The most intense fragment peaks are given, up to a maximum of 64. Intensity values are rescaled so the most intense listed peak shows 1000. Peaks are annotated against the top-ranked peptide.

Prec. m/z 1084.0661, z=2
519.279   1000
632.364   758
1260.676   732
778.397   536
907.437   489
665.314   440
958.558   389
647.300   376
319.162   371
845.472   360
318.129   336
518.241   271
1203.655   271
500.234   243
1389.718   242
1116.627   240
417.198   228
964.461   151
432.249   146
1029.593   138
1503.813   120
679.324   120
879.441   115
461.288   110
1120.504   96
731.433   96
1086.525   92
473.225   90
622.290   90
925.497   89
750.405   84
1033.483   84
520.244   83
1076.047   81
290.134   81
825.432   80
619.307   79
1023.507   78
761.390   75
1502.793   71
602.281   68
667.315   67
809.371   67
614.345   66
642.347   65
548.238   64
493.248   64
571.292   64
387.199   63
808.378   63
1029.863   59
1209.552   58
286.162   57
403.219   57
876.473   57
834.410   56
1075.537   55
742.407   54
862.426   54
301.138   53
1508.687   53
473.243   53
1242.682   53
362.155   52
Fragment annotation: 290.134 a2; 318.129 b2; 319.162 y3; 417.198 b3; 432.249 y4; 500.234 b4-H2O; 518.241 b4; 519.279 y5; 614.345 y6-H2O; 632.364 y6; 647.300 b5-H2O; 665.314 b5; 731.433 y7; 750.405 a6; 778.397 b6; 825.432 y16++; 845.472 y8; 879.441 a7; 907.437 b7; 925.497 y18++; 958.558 y9; 964.461 b8; 1029.593 y10; 1033.483 b9-H2O; 1075.537 prec-NH3++; 1076.047 prec-NH3++ 13C; 1116.627 y11; 1120.504 b10-H2O; 1203.655 y12; 1209.552 b11; 1242.682 y13-H2O; 1260.676 y13; 1389.718 y14; 1502.793 y15
Peptide matches:
* MWVTFLEGSSALNVLSLN(deam)GK: 0.90
PTMs: deamidation on N18
Elemental formula: C98H155N23O30S
Calculated monoisotopic mass: 2166.1031 Da
Error: +6.7 ppm
Source protein: Synaptojanin-1 (SYNJ1, O43426)
Location: 938-957
Observed mass: 2166.118 Da
Residues the ladder does not order: M1-W2, N18-K20

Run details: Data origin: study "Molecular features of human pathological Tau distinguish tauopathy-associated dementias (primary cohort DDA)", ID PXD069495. The biological material was derived from Homo sapiens. Sample conditions: material: cerebral cortex; clinical group: chronic traumatic encephalopathy; extract: sarkosyl-insoluble fraction. Proteolysis was carried out with trypsin. Mass spectrometer used: timsTOF Pro.